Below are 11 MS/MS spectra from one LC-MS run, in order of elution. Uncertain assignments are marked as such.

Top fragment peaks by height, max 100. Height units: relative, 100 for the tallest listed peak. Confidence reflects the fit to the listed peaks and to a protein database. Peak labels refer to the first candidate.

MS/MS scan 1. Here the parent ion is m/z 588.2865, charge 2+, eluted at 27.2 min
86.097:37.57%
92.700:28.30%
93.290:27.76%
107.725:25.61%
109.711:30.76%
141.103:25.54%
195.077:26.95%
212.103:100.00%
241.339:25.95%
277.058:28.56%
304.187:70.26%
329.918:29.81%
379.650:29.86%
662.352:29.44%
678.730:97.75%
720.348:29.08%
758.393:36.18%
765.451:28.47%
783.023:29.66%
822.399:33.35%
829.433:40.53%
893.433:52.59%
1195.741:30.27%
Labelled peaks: {"b2-17": 195.077, "b2": 212.103, "y7-64": 758.393, "y7": 822.399, "y8-64": 829.433, "y8": 893.433}
Peptide: NPAAVM(ox)GNMVR
Confidence: likely, 65%
Also possible: NPAAVMGNM(ox)VR, long shot, 20%
The doubt is over which residue is modified.
Species: Synechocystis sp.

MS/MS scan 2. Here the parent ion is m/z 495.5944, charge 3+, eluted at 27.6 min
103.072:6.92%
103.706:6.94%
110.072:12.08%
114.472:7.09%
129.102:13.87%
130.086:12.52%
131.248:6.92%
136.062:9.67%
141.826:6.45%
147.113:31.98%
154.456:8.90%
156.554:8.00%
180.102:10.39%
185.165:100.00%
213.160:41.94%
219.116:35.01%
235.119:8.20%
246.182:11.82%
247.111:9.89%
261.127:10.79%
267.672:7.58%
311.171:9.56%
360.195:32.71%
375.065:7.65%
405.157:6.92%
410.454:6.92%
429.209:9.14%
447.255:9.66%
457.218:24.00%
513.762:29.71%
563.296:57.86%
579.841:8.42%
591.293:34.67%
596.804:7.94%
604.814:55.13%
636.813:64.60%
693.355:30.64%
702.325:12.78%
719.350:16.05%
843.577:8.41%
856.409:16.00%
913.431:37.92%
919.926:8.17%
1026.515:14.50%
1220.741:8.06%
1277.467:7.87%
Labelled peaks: {"immonium H": 110.072, "y1-18": 129.102, "y1-17": 130.086, "y1": 147.113, "a2": 185.165, "b2": 213.160, "M(ox)V-28 internal": 219.116, "y2": 246.182, "M(ox)V internal": 247.111, "LM(ox) internal": 261.127, "b3": 360.195, "y9(2+)": 457.218, "y10(2+)": 513.762, "y11(2+)": 563.296, "y6": 591.293, "y12-64(2+)": 604.814, "y12(2+)": 636.813, "y13(2+)": 693.355, "y7-17": 702.325, "y7": 719.350, "y8": 856.409, "y9": 913.431, "y10": 1026.515}
Peptide: VLM(ox)VLGHQGC(cam)GAVK
Confidence: near certain, 99%
Calculated monoisotopic mass: 1483.7639 Da
Species: Synechocystis sp.
Order not fixed by the main ion series: G9-A12

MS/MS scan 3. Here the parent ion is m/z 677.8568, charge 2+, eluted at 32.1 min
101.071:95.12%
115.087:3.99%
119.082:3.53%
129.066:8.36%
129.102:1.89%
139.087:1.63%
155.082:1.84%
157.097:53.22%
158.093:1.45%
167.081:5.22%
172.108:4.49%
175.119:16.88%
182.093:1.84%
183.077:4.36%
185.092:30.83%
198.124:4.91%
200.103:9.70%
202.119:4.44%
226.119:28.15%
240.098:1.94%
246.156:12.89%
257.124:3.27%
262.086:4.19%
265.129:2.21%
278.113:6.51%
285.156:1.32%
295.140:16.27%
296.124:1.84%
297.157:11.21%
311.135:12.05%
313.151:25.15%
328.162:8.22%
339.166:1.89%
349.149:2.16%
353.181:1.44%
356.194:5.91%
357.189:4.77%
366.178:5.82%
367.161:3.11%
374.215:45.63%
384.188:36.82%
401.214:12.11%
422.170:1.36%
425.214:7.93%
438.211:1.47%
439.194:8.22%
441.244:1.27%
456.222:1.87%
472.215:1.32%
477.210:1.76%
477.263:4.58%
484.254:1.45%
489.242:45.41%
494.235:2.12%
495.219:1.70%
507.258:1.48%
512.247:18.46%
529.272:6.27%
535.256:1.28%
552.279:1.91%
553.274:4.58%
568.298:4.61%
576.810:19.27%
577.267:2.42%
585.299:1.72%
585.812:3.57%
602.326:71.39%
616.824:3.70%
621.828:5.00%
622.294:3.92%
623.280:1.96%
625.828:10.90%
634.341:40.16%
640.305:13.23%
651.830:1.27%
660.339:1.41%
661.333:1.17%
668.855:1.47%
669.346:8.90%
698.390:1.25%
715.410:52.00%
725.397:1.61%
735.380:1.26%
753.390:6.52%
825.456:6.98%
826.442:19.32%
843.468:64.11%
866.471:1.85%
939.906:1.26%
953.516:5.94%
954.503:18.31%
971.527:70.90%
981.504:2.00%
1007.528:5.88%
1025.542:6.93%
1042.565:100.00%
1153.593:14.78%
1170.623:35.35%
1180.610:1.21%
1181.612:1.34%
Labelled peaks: {"immonium Q": 101.071, "a2": 157.097, "y1-17": 158.093, "b2-18": 167.081, "QA-28 internal": 172.108, "y1": 175.119, "b2": 185.092, "PQ-28 internal": 198.124, "QA internal": 200.103, "PQ internal": 226.119, "y2": 246.156, "QQ internal": 257.124, "a3": 285.156, "b3-18": 295.140, "b3-17": 296.124, "PQA internal": 297.157, "b3": 313.151, "QAQ internal": 328.162, "a4": 356.194, "y3-17": 357.189, "b4-18": 366.178, "b4-17": 367.161, "y3": 374.215, "b4": 384.188, "PQAQ internal": 425.214, "AQQI internal": 441.244, "QAQQ internal": 456.222, "y4-17": 472.215, "y8-18(2+)": 477.263, "a5": 484.254, "y4": 489.242, "b5-18": 494.235, "b5-17": 495.219, "b5": 512.247, "PQAQQ internal": 553.274, "y10-18(2+)": 576.810, "y5-17": 585.299, "y10(2+)": 585.812, "y5": 602.326, "b6-18": 622.294, "b6-17": 623.280, "y11-17(2+)": 625.828, "y11(2+)": 634.341, "b6": 640.305, "p-18(2+)": 668.855, "p-17(2+)": 669.346, "y6-17": 698.390, "y6": 715.410, "a7": 725.397, "b7-18": 735.380, "b7": 753.390, "y7-18": 825.456, "y7-17": 826.442, "y7": 843.468, "b8": 866.471, "y8-18": 953.516, "y8-17": 954.503, "y8": 971.527, "b9": 981.504, "y9-17": 1025.542, "y9": 1042.565, "y10-17": 1153.593, "y10": 1170.623}
Peptide: SPQAQQILDQAR
Confidence: near certain, 99%
Calculated monoisotopic mass: 1353.7001 Da
Species: Synechocystis sp.
Order not fixed by the main ion series: none

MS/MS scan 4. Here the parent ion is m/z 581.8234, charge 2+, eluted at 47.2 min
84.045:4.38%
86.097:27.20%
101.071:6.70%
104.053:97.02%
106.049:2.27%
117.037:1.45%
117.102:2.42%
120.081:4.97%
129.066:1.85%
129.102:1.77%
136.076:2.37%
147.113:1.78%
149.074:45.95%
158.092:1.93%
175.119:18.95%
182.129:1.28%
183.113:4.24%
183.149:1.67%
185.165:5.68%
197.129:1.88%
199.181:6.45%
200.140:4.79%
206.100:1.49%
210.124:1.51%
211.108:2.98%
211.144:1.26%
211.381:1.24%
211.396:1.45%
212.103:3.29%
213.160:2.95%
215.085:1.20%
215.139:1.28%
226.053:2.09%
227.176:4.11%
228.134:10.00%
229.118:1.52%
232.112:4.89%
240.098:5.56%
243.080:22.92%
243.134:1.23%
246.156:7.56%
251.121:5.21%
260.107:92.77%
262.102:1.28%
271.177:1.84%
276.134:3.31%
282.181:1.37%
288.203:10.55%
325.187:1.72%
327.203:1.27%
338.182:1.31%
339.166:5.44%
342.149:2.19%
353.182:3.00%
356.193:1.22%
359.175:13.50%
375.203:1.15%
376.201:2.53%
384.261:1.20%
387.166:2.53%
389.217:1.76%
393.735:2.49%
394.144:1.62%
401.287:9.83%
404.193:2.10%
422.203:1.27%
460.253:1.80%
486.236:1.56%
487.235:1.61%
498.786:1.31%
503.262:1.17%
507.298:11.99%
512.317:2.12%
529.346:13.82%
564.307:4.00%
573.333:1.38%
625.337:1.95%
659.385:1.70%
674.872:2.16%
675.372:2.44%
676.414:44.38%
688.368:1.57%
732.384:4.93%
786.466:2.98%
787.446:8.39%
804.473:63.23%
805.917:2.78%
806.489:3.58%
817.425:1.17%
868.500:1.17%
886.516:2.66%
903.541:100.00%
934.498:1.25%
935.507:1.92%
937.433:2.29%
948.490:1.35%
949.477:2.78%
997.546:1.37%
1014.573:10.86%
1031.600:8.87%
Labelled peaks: {"immonium Q-17": 84.045, "immonium L/I": 86.097, "immonium Q": 101.071, "immonium M": 104.053, "immonium F": 120.081, "y1-17": 158.092, "y1": 175.119, "IL-28 internal": 199.181, "QV-28 internal": 200.140, "IL internal": 227.176, "QV internal": 228.134, "a2": 232.112, "b2-17": 243.080, "b2": 260.107, "y2-17": 271.177, "QF internal": 276.134, "y2": 288.203, "b3-17": 342.149, "QVQ internal": 356.193, "b3": 359.175, "VQF internal": 375.203, "y3-17": 384.261, "FQI internal": 389.217, "y3": 401.287, "QFQ internal": 404.193, "b4": 487.235, "QVQF internal": 503.262, "y4-17": 512.317, "y4": 529.346, "y5-17": 659.385, "y5": 676.414, "y6-17": 787.446, "y6": 804.473, "y7-17": 886.516, "y7": 903.541, "y8-17": 1014.573, "y8": 1031.600}
Peptide: MQVQFQILR
Confidence: near certain, 99%
Calculated monoisotopic mass: 1161.6328 Da
Species: Synechocystis sp.
Order not fixed by the main ion series: none

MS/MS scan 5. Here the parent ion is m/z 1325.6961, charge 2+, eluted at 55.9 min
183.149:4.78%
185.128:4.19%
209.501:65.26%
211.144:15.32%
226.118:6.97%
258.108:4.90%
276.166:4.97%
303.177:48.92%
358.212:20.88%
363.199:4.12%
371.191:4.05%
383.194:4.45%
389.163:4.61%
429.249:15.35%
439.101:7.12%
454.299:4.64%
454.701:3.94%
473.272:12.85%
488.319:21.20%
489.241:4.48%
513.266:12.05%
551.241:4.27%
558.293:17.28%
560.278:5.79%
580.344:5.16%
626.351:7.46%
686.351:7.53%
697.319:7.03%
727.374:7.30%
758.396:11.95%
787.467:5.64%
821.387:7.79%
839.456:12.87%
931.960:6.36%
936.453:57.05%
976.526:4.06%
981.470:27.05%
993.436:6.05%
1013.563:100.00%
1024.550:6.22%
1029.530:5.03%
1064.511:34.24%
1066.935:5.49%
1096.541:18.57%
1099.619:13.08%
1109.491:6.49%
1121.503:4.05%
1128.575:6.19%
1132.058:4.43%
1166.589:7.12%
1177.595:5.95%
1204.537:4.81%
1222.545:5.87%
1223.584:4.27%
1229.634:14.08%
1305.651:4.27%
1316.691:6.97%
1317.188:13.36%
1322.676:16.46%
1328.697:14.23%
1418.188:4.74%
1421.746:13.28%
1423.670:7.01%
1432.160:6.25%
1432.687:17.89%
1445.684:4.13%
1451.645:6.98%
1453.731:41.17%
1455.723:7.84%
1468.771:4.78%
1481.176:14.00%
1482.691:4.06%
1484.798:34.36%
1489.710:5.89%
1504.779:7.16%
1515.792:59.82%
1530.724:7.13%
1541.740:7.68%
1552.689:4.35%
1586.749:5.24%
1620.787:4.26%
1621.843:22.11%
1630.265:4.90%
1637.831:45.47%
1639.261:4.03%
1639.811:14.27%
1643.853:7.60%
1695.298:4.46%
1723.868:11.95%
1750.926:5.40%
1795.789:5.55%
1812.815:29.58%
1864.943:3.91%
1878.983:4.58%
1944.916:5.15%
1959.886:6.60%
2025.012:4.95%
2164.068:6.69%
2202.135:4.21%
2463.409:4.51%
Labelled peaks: {"IEQ internal": 371.191, "y4": 488.319, "b5": 513.266, "b6": 626.351, "y7": 787.467, "y9": 1013.563, "b9": 1029.530, "y10": 1128.575, "b10": 1166.589, "y11": 1229.634, "b12-17": 1305.651, "p-18(2+)": 1316.691, "p-17(2+)": 1317.188, "b12": 1322.676, "y12": 1328.697, "b13": 1421.746, "y14": 1484.798, "b14-18": 1504.779, "b15-17": 1620.787, "y15": 1621.843, "b15": 1637.831, "y18": 2025.012}
Peptide: AAIEQIFQQHGVVTDPEAIDTLVR
Confidence: very likely, 90%
Calculated monoisotopic mass: 2649.3762 Da
Species: Synechocystis sp.
Order not fixed by the main ion series: A1-Q5, F7-Q9, G11-V12, P16-E17, A18-D20, T21-R24
Likely also present: AWMAPQDQPHENFIFPEEVLPR [z=2] - b3 389.163, y7 839.456, y14 1723.868, b15 1812.815

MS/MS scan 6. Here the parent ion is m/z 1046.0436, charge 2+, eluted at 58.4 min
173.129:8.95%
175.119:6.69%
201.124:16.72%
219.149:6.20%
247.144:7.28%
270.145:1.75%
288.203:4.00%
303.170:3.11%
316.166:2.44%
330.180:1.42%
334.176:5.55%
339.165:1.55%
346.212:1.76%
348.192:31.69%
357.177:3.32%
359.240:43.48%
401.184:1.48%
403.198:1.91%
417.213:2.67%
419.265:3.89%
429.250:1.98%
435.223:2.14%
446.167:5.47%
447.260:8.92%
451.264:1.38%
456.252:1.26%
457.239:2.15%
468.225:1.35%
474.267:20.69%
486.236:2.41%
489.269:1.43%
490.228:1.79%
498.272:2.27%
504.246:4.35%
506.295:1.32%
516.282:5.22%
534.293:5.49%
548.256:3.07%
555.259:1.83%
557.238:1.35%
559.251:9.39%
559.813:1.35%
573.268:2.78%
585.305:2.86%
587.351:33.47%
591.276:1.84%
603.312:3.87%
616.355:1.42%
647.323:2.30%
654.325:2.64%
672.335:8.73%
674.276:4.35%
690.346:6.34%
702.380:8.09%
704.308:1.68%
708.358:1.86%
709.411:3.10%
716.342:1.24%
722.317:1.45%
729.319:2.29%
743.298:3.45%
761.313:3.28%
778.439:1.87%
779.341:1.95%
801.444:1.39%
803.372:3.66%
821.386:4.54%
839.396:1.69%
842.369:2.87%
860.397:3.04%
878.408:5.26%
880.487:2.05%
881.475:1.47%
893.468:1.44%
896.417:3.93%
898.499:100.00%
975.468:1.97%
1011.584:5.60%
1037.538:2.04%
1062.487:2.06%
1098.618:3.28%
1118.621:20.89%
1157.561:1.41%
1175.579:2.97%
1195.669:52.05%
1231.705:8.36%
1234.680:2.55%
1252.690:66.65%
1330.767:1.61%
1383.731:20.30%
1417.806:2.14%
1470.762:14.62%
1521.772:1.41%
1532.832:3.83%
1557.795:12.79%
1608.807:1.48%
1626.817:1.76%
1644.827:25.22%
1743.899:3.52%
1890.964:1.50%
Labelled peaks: {"y1": 175.119, "y2": 288.203, "b4": 446.167, "y3": 451.264, "b5": 559.251, "y9(2+)": 559.813, "y10(2+)": 616.355, "b6": 674.276, "y12(2+)": 709.411, "b7-18": 743.298, "b7": 761.313, "y6": 778.439, "b8-18": 842.369, "y15(2+)": 880.487, "y7": 893.468, "p-17(2+)": 1037.538, "y9": 1118.621, "y10": 1231.705, "y11": 1330.767, "y12": 1417.806, "y13": 1532.832}
Peptide: (pyro)-QGYNLDSVLPKDEVVYLR
Confidence: very likely, 90%
Calculated monoisotopic mass: 2090.0684 Da
Species: Synechocystis sp.
Order not fixed by the main ion series: Q1-Y3, P10-K11, E13-V15
Likely also present: TVFVSSSMGPSIPVDINALR [z=2] - b2 201.124, b3 348.192, y3 359.240, b4 447.260, b5 534.293, b7 708.358, b8 839.396, b9 896.417

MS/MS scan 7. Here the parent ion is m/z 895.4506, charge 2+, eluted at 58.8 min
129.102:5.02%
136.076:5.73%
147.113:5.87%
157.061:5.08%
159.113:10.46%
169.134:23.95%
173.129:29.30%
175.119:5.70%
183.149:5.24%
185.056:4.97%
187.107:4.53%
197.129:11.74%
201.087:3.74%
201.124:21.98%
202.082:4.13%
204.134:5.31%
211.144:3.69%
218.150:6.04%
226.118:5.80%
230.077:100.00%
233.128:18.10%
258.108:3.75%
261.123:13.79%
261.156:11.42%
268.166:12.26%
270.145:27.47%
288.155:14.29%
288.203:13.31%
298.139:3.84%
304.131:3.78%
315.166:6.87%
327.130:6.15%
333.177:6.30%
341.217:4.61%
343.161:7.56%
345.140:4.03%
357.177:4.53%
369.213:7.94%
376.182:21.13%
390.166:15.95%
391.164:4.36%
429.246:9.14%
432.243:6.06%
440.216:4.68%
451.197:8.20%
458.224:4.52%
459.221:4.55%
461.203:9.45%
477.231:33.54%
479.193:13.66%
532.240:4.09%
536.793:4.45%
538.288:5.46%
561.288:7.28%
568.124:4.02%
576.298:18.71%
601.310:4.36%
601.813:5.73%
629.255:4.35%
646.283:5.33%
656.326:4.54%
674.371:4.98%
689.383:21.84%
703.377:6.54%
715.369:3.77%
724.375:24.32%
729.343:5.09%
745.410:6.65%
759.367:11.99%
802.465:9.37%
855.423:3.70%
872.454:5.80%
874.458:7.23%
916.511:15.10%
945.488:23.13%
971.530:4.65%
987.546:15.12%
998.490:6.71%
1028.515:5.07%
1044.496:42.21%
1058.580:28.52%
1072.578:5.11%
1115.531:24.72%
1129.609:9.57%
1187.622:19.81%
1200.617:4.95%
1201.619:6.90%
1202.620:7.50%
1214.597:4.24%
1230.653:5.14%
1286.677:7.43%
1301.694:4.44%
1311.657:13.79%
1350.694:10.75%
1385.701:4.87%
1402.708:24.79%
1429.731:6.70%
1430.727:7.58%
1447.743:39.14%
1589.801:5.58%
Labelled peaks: {"y1": 175.119, "b2-64": 197.129, "a2": 233.128, "b2": 261.123, "b3": 390.166, "y5": 576.298, "y11": 1058.580, "b12": 1214.597}
Peptide: M(ox)LEQDVVIVGGGLAGC(cam)R
Confidence: very likely, 85%
Also possible: other, long shot, 15%
Calculated monoisotopic mass: 1788.8862 Da
Species: Synechocystis sp.
Order not fixed by the main ion series: M1-L2, Q4-V6, V7-G12, L13-C16

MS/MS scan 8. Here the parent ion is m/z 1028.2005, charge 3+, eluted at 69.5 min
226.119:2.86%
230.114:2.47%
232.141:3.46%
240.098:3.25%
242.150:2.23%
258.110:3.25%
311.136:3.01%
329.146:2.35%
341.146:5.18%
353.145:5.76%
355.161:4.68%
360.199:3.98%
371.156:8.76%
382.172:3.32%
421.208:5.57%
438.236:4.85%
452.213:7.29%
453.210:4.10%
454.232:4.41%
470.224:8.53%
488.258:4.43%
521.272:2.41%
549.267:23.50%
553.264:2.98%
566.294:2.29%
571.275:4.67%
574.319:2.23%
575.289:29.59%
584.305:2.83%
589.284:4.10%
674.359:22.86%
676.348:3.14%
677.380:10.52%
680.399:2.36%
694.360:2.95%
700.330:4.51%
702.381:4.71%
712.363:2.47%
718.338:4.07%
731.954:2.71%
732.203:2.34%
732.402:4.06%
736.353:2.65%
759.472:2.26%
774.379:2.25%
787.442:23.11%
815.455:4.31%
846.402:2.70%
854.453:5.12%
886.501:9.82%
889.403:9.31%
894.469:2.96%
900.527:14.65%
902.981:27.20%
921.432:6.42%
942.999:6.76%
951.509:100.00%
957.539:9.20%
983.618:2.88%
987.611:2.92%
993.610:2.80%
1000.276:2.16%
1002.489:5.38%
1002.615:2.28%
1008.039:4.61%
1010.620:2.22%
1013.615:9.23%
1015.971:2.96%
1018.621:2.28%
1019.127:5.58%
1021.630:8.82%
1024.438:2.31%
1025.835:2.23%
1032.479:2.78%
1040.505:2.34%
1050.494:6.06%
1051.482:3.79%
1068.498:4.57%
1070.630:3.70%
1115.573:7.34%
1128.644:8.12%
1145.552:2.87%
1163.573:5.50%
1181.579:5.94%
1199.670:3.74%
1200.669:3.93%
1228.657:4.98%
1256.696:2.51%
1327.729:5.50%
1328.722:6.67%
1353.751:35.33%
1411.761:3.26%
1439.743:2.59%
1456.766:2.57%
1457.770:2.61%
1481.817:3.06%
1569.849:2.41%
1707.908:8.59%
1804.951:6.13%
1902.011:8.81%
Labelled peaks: {"QP internal": 226.119, "EQ-28 internal": 230.114, "y2": 232.141, "EQ-18 internal": 240.098, "EQ internal": 258.110, "PQD internal": 341.146, "PEQ internal": 355.161, "y3": 360.199, "b4-18": 371.156, "PPPE internal": 421.208, "PPEQ internal": 452.213, "PQDL internal": 454.232, "b5-18": 470.224, "y4": 488.258, "PPPEQ internal": 549.267, "b6-18": 571.275, "y5": 575.289, "b6": 589.284, "y6": 674.359, "y12(2+)": 677.380, "PQDLLL internal": 680.399, "b7-18": 718.338, "y13-18(2+)": 732.402, "b7": 736.353, "y7": 787.442, "b8-18": 846.402, "y15(2+)": 854.453, "y16-17(2+)": 894.469, "y8": 900.527, "y16(2+)": 902.981, "b9": 921.432, "y17-17(2+)": 942.999, "y17(2+)": 951.509, "y9": 1013.615, "a10": 1040.505, "b10-18": 1050.494, "b10-17": 1051.482, "b10": 1068.498, "y10": 1128.644, "b11-18": 1163.573, "b11": 1181.579, "y11": 1256.696, "y12": 1353.751, "y13": 1481.817, "y15": 1707.908, "y16": 1804.951, "y17": 1902.011}
Peptide: DATTVTFQGFLPPPEQPQDLLLVSQQGR
Confidence: near certain, 99%
Calculated monoisotopic mass: 3081.5771 Da
Species: Synechocystis sp.
Order not fixed by the main ion series: D1-T6, Q8-G9, P14-E15, G27-R28

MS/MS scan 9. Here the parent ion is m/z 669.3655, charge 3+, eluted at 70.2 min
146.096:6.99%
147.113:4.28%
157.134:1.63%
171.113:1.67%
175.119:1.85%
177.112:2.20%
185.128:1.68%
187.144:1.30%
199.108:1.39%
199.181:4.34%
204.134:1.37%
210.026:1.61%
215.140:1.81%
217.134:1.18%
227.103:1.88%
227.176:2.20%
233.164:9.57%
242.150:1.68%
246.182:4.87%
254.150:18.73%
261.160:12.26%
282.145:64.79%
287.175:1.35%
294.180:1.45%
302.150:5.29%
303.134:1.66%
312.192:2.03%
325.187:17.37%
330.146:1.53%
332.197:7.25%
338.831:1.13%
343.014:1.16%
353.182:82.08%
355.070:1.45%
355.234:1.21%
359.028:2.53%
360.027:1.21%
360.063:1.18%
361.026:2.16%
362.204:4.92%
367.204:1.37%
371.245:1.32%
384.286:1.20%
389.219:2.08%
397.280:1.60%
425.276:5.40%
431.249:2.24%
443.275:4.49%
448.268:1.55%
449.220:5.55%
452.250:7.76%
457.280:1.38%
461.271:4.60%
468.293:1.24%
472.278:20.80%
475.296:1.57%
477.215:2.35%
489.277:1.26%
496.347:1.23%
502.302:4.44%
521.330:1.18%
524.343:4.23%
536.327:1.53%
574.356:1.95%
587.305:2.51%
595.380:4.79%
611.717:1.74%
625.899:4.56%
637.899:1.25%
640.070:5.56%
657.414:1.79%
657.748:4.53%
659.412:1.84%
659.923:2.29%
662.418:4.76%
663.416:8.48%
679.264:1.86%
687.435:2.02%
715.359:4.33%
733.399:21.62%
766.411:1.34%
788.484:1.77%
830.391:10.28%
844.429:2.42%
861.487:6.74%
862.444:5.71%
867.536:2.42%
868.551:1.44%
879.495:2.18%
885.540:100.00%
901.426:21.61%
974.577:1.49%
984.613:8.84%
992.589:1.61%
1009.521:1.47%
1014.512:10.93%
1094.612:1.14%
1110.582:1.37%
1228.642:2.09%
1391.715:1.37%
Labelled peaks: {"y1": 147.113, "a2": 233.164, "AIG internal": 242.150, "y2": 246.182, "b2": 261.160, "b3": 332.197, "AIGL internal": 355.234, "FAIG internal": 389.219, "y4": 472.278, "b5": 502.302, "y5": 587.305, "y6": 715.359, "y7": 830.391, "b8-18": 861.487, "b8": 879.495, "y8": 901.426, "b9-18": 974.577, "b9": 992.589, "y9": 1014.512, "y11": 1228.642, "y12": 1391.715}
Peptide: LFAIGLYTLLADQDPEVK
Confidence: near certain, 99%
Calculated monoisotopic mass: 2005.0772 Da
Species: Synechocystis sp.
Order not fixed by the main ion series: L1-F2, I4-G5, P15-E16

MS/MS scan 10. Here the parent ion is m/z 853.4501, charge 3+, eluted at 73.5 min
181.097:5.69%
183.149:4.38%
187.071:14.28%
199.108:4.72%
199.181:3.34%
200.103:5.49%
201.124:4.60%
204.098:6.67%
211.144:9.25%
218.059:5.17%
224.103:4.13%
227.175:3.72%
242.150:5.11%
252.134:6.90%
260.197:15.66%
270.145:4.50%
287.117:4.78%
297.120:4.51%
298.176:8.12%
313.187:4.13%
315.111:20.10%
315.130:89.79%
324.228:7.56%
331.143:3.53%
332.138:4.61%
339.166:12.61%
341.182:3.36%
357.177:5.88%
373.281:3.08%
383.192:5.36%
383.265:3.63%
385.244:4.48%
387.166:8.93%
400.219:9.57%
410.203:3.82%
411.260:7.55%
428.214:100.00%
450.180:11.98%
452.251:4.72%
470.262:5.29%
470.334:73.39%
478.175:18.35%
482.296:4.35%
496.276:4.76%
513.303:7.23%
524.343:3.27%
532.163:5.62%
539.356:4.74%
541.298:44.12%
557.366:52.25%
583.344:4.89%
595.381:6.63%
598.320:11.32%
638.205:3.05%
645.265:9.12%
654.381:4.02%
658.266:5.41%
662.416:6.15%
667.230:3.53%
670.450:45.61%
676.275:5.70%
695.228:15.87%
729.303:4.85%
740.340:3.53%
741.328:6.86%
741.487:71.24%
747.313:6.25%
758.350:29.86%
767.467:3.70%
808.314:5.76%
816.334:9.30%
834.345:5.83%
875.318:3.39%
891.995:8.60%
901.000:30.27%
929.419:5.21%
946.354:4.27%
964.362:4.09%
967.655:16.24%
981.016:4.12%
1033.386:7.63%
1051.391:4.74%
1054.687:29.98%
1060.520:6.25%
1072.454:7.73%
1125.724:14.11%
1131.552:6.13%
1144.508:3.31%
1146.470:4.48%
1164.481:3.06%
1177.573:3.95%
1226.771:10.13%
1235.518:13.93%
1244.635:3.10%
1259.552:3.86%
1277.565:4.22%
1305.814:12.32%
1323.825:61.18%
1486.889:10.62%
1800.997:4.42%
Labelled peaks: {"PT-18 internal": 181.097, "PL-28 internal": 183.149, "b2": 187.071, "PT internal": 199.108, "LI-28 internal": 199.181, "AQ internal": 200.103, "SL internal": 201.124, "PL internal": 211.144, "GC(cam) internal": 218.059, "LI internal": 227.175, "QL internal": 242.150, "PTA-18 internal": 252.134, "y2": 260.197, "PTA internal": 270.145, "b3-18": 297.120, "LSP internal": 298.176, "AQL internal": 313.187, "GC(cam)P internal": 315.111, "b3": 315.130, "PLL internal": 324.228, "IGC(cam) internal": 331.143, "PTAS internal": 357.177, "y3": 373.281, "ASLL internal": 385.244, "a4": 400.219, "b4-18": 410.203, "LSPL internal": 411.260, "b4": 428.214, "PTASL internal": 470.262, "y4": 470.334, "PGC(cam)Y internal": 478.175, "a5": 513.303, "y5-18": 539.356, "b5": 541.298, "y5": 557.366, "PTASLL internal": 583.344, "b6": 598.320, "y13(2+)": 662.416, "y6": 670.450, "PGC(cam)YPT internal": 676.275, "b7-18": 740.340, "b7-17": 741.328, "y7": 741.487, "b7": 758.350, "y17-18(2+)": 891.995, "y17(2+)": 901.000, "y9": 967.655, "y18(2+)": 981.016, "y10": 1054.687, "b10": 1072.454, "y11": 1125.724, "y12": 1226.771, "b11": 1235.518, "y13-18": 1305.814, "y13": 1323.825, "y14": 1486.889, "y17": 1800.997}
Peptide: DAQLIGC(cam)PGC(cam)YPTASLLALSPLLK
Confidence: near certain, 99%
Calculated monoisotopic mass: 2557.3284 Da
Species: Synechocystis sp.
Order not fixed by the main ion series: D1-A2, P8-C10, L23-K24

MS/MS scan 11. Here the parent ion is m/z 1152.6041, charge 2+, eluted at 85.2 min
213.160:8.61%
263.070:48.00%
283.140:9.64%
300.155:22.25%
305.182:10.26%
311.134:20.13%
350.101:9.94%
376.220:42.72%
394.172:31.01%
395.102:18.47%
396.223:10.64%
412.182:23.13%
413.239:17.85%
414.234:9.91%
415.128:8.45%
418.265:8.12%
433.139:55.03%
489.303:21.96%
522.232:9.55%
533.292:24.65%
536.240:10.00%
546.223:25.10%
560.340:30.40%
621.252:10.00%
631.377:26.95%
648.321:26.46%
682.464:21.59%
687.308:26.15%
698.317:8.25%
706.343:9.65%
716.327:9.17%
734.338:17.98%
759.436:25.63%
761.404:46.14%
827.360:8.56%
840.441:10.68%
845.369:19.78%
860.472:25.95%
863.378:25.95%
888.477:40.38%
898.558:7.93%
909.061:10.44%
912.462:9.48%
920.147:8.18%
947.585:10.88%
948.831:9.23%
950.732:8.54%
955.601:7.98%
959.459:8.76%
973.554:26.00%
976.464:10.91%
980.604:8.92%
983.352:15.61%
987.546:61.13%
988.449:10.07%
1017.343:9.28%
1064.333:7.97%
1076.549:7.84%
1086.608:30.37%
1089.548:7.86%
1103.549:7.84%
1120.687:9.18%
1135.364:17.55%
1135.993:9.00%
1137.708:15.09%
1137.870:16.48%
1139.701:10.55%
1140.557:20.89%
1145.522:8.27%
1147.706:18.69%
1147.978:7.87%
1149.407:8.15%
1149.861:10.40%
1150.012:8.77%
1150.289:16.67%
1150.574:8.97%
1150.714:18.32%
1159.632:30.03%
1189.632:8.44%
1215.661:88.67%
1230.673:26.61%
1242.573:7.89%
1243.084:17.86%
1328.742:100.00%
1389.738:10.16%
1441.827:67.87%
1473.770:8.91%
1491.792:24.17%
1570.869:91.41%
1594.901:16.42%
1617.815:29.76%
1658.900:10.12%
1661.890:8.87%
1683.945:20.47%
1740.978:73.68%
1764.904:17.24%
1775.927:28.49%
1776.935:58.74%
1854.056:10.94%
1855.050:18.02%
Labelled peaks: {"b2": 263.070, "GLE internal": 300.155, "y3": 305.182, "b3": 350.101, "y4": 376.220, "LGLE internal": 413.239, "b4-18": 433.139, "y5": 489.303, "b5-18": 546.223, "y6": 560.340, "b6": 621.252, "y7": 631.377, "a7": 706.343, "b7-18": 716.327, "b7": 734.338, "y8": 759.436, "b8-18": 845.369, "b8": 863.378, "y9": 888.477, "b9-64": 912.462, "b9": 976.464, "y10": 987.546, "y11": 1086.608, "b10": 1089.548, "y12": 1215.661, "y13": 1328.742, "y14": 1441.827, "y15": 1570.869, "y16": 1683.945, "y17": 1740.978, "y18": 1854.056, "y18 iso1": 1855.050}
Peptide: M(ox)DSTLGLEIIEVVEQAAIASAK
Confidence: near certain, 99%
Calculated monoisotopic mass: 2303.1930 Da
Species: Synechocystis sp.
Order not fixed by the main ion series: M1-D2, S20-K22

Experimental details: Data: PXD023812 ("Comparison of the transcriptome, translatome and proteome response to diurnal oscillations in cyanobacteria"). The biological material was derived from Synechocystis sp. PCC 6803 substr. GT-I. Sample details: strain: PCC 6803 substrain GT-I; material: cells; medium: BG-11; setting: turbidostat photobioreactor, artificial day-night light regime, 7% CO2. Proteolytic enzyme: trypsin. Instrument used: Q Exactive HF. Fragmentation used: HCD.